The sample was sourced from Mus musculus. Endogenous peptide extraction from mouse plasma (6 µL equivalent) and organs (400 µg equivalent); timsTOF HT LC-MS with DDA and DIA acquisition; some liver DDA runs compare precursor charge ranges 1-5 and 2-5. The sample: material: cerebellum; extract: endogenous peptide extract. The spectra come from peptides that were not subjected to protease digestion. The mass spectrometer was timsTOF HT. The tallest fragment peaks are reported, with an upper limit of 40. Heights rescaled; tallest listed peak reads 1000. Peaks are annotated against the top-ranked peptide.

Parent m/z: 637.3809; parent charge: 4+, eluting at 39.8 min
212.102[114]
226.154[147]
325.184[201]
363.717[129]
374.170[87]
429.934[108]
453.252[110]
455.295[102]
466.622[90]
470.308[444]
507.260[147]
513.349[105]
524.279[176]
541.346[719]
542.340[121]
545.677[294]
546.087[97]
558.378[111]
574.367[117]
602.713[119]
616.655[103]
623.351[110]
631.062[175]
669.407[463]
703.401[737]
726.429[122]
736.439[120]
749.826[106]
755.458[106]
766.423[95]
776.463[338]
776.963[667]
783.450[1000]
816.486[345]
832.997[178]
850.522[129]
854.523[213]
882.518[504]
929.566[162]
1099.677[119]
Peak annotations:
m/z 703.401: y6
m/z 816.486: y7
m/z 929.566: y8
m/z 1099.677: y10
m/z 776.463: y14++
m/z 832.997: y15++
m/z 470.308: b4
m/z 541.346: b5
m/z 669.407: b6
m/z 726.429: b7
m/z 363.717: b7++
m/z 783.450: b8
m/z 882.518: b9
m/z 766.423: b8-NH3
m/z 513.349: a5
m/z 755.458: a8
m/z 854.523: a9
m/z 212.102: internal PN
m/z 226.154: internal PK
m/z 623.351: internal PNIQAV
Proposed sequence: RVTIAQGGVLPNIQAVLLPKKTET
Est. probability: 90%
Mods: none | Formula: C114H200N32O33 | Error: -0.4 ppm | Backbone bonds with an ion: 11 of 23 | Protein match: Histone H2A type 1-K (H2ac15, Q8CGP7) | Position in protein: 100-123 | Organism: Mus musculus